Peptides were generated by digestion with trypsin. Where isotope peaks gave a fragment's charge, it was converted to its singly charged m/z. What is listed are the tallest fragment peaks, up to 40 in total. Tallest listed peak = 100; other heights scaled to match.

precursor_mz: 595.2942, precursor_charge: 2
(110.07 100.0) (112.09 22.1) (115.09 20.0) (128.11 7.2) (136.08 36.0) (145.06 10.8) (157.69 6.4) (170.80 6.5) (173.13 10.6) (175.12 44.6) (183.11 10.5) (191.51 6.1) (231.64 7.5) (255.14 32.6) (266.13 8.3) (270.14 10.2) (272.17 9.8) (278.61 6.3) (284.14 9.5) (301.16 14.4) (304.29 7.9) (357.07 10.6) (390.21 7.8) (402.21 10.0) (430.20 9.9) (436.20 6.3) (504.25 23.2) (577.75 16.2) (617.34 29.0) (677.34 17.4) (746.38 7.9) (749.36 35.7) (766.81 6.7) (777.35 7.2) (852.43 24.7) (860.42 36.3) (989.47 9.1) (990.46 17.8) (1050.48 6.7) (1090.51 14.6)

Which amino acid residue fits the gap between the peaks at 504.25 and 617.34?
The observed gap, 113.09, agrees with the residue mass of leucine or isoleucine (L/I), 113.08.

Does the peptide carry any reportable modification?
No modifications to list.

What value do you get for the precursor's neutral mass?
The expression (m/z − 1.00728) × 2 evaluates to 1188.574 Da.

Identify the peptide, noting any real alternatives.
- VTENELNTNR	confident, 99%

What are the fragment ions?
175.12 y1
860.42 y7
617.34 y5
504.25 y4
112.09 immonium R-NH3
1090.51 y9
173.13 a2
183.11 b2-H2O
989.47 y8
746.38 y6
390.21 y3

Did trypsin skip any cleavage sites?
No missed sites.

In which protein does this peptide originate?
Neurexin-4 (A0A913WRN9), residues 724 to 733.

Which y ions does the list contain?
y1, y3, y4, y5, y6, y7, y8 and y9.

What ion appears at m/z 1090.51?
The peak at m/z 1090.51 is assigned to y9, which represents the last 9 residues (TENELNTNR), charge 1+.